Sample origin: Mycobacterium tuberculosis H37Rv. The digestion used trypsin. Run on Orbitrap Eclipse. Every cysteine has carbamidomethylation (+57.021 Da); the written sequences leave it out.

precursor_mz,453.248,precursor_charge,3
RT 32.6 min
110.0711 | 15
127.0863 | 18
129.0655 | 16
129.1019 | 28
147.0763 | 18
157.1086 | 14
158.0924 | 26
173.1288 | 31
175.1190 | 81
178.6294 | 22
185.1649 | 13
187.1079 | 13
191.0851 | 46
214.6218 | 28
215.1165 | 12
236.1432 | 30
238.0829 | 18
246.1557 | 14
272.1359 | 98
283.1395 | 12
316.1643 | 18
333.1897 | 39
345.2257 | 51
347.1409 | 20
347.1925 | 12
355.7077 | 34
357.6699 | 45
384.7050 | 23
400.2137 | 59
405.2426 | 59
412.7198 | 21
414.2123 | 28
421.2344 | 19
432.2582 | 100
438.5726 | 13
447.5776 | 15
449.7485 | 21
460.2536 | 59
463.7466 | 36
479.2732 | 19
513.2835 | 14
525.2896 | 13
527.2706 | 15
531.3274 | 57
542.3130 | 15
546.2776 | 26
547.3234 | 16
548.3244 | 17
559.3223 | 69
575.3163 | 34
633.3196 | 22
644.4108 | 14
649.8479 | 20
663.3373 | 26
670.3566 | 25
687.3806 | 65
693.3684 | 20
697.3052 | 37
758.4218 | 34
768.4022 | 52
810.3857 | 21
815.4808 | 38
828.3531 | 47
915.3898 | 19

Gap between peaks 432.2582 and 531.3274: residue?
A residue mass of 99.0684, that of valine (V), matches the observed gap of 99.0692.

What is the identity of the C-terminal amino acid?
Arginine [R].

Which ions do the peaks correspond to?
432.2582: y4, 272.1359: b4 2+, 175.1190: y1, 531.3274: y5, 357.6699: b6 2+, 333.1897: y3, 815.4808: y8, 697.3052: b6-NH3, 463.7466: b8 2+, 414.2123: b7 2+, 214.6218: b3 2+, 158.0924: y1-NH3, 810.3857: b7-NH3, 316.1643: y3-NH3, 447.5776: precursor-NH3 3+, 513.2835: b9 2+, 157.1086: b2 2+, 644.4108: y6, 215.1165: y2-NH3

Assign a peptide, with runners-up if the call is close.
1. RRDDGNLVVTGR: very high, 99%

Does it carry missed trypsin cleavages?
The enzyme failed to cut after R1 and R2, giving a count of 2.

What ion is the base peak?
Ion: y4. m/z: 432.2582. Corresponds to the last 4 residues (VTGR), charge 1+.

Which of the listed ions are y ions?
y1, y3, y4, y5, y6 and y8.

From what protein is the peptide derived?
Salicyl-AMP ligase / salicyl-S-ArCP synthetase (mbtA, P71716), residues 440 to 451.